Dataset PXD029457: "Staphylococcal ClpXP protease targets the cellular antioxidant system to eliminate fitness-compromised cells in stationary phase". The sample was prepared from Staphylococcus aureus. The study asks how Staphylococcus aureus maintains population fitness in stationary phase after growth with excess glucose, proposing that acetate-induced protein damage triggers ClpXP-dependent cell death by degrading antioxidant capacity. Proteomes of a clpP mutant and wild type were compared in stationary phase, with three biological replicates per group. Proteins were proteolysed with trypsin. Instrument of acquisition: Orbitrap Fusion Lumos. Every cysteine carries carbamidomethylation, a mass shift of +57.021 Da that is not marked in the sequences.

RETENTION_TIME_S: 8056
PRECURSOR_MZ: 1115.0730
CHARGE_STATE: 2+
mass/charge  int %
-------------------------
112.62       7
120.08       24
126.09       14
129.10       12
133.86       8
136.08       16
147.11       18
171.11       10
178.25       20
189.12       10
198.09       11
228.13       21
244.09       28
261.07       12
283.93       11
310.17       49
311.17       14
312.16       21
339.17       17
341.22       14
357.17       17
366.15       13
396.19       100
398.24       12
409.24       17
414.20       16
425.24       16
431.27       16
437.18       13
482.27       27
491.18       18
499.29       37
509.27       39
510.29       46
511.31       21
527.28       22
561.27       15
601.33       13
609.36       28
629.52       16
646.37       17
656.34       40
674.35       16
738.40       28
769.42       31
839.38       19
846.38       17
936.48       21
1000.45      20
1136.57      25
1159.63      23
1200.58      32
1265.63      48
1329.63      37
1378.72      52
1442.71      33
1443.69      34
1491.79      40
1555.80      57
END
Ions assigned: y1 = 147.11, y2 = 310.17, y3 = 409.24, y4 = 510.29, y5 = 609.36, y6 = 738.40, y8 = 1000.45, y10 = 1200.58, y11 = 1329.63, y12 = 1442.71, y13 = 1555.80, b3 = 244.09, b4 = 357.17, b5 = 414.20, b6 = 527.28, b7 = 674.35, y1-H2O = 129.10, y10-CH4SO = 1136.57, y11-CH4SO = 1265.63, y12-CH4SO = 1378.72, y13-CH4SO = 1491.79, b4-H2O = 339.17, b5-H2O = 396.19, b6-H2O = 509.27, b7-H2O = 656.34, b8-H2O = 769.42, internal-GL = 171.11, internal-GGL = 228.13, internal-GLGL = 341.22, internal-LGLF = 431.27, internal-M(ox)DEV = 491.18, imm(F) = 120.08, imm(Y) = 136.08
First choice: EGGLGLFLIESLM(ox)DEVTVYK
Conf.: 0.99
Monoisotopic mass: 2228.1286 Da
Intensity explained: 69%
Bond coverage: 15 of 19
Observed mass: 2228.131 Da